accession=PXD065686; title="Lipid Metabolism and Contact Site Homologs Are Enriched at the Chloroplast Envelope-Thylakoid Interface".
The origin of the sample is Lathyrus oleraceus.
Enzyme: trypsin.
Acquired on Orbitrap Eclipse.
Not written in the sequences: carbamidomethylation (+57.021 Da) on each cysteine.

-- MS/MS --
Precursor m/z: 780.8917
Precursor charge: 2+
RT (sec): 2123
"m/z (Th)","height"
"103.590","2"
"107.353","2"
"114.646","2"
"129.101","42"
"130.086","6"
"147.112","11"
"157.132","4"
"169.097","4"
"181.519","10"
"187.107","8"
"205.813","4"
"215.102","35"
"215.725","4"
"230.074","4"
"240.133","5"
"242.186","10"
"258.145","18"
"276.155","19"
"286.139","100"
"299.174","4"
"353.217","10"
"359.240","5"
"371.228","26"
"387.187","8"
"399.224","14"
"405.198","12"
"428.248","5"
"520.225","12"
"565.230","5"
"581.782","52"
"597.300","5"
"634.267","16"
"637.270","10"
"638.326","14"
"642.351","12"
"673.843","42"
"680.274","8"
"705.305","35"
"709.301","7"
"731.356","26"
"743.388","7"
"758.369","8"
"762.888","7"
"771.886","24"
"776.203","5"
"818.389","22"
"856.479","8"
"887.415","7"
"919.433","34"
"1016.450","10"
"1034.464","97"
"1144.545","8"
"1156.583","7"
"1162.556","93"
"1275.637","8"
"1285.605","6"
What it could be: {"VDAIKDTLANDEEK": "confident, 99%"}
Modifications: none; Calculated monoisotopic mass: 1559.7679 Da; Precursor error: +0.6 ppm; Matched intensity: 87%; Bond coverage: 13 of 13; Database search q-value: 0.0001; Taxon: Pisum sativum; Observed mass: 1559.769 Da
Assignments:
b3: 286.139
y9: 1034.464
y10: 1162.556
y10^2: 581.782
y1-18: 129.101
y12^2: 673.843
b2: 215.102
y6: 705.305
y8: 919.433
y13^2: 731.356
a4: 371.228
precursor-18^2: 771.886
y7: 818.389
y2: 276.155
a3: 258.145
y5: 634.267
b4: 399.224
y11^2: 638.326
y3: 405.198
b6: 642.351
y4: 520.225
y1: 147.112
int(IK): 242.186
y9-18: 1016.450
b8: 856.479
a2: 187.107
y3-18: 387.187
y10-18: 1144.545
y11: 1275.637
b11: 1156.583
b7: 743.388
y1-17: 130.086
int(DAIK): 428.248
int(LAN): 299.174